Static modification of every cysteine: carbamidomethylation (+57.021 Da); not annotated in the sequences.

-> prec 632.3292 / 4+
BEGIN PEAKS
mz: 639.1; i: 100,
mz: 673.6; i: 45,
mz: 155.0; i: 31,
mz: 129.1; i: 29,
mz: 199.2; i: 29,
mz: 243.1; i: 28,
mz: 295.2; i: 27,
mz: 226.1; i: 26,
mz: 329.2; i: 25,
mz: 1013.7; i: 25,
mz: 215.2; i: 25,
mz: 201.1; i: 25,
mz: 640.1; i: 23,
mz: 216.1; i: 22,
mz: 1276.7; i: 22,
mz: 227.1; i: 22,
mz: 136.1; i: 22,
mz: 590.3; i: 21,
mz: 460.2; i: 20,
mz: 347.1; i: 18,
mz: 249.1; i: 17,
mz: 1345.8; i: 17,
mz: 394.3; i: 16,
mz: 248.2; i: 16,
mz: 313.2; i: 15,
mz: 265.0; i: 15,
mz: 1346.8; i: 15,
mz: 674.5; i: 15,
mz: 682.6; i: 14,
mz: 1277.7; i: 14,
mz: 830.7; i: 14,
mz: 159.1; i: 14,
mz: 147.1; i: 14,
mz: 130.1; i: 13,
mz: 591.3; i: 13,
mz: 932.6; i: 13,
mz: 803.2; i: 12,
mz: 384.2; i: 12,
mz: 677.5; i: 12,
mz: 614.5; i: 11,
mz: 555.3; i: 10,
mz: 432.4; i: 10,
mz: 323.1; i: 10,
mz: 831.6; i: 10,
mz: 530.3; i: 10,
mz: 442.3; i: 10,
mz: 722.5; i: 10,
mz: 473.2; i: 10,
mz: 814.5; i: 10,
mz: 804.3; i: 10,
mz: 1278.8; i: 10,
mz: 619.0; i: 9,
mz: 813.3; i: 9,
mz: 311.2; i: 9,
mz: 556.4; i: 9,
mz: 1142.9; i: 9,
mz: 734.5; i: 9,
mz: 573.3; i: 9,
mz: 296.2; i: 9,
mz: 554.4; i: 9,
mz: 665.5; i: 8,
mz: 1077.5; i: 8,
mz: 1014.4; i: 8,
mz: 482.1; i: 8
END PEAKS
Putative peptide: MSQLLVPGASVPS(ph)PLRPWGPQTK [moderate, 80%] / MSQLLVPGAS(ph)VPSPLRPWGPQTK [very weak, 5%]
The site of the modification is ambiguous.
Species: Rattus norvegicus; Neutral mass: 2525.288 Da
Explained peaks (best match): 129.1 -> y1-H2O, 147.1 -> y1, 159.1 -> immonium W, 201.1 -> b2-H2O, 248.2 -> y2, 329.2 -> b3-H2O, 347.1 -> b3, 460.2 -> b4, 473.2 -> y4, 482.1 -> y12+++, 530.3 -> y5, 555.3 -> b5-H2O, 573.3 -> b5, 722.5 -> y12++, 813.3 -> y7, 830.7 -> y16-H3PO4++

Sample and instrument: The sample under study is from Rattus norvegicus. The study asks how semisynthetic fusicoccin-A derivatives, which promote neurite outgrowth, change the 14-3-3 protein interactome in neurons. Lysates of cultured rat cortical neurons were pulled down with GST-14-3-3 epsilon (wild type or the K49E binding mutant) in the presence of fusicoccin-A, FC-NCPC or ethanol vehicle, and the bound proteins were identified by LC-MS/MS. The sample: material: cortical neuron lysate; time: 7 days in vitro; extract: GST-14-3-3 epsilon pull-down. The proteins underwent trypsin digestion. MS instrument: Orbitrap Fusion. Expect fragment mass errors of up to 0.5 m/z.